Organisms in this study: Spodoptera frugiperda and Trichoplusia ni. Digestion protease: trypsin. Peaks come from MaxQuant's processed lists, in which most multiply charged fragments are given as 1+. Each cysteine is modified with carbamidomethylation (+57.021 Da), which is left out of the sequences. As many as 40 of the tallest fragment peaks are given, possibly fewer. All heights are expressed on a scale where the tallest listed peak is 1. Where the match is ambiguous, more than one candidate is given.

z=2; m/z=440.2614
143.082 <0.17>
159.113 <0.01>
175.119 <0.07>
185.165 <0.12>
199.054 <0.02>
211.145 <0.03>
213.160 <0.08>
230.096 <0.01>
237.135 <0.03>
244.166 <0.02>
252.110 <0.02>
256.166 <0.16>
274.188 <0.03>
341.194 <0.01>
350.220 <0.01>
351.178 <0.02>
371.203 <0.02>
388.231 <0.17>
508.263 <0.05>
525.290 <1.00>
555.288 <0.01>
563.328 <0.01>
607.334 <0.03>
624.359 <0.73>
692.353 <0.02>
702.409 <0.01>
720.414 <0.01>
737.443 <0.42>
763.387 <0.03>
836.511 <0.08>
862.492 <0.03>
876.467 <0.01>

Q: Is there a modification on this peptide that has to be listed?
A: Yes, specifically carbamylation on the N-terminus.

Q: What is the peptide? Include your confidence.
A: (+43.01)-VLVHNVR (confidence 85%)

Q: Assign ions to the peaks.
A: 175.119 -> y1 | 274.188 -> y2 | 388.231 -> y3 | 525.290 -> y4 | 624.359 -> y5 | 737.443 -> y6 | 143.082 -> b1 | 256.166 -> b2 | 371.203 -> y3-NH3 | 508.263 -> y4-NH3 | 607.334 -> y5-NH3 | 720.414 -> y6-NH3 | 185.165 -> int(LV-CO) | 213.160 -> int(LV) | 237.135 -> int(VH) | 252.110 -> int(HN) | 350.220 -> int(LVH) | 351.178 -> int(VHN)

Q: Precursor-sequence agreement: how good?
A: Calculated m/z 440.2616 implies an error of -0.4 ppm.

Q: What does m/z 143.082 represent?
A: That's b1 at m/z 143.082, in other words the first residue (V), charge 1+.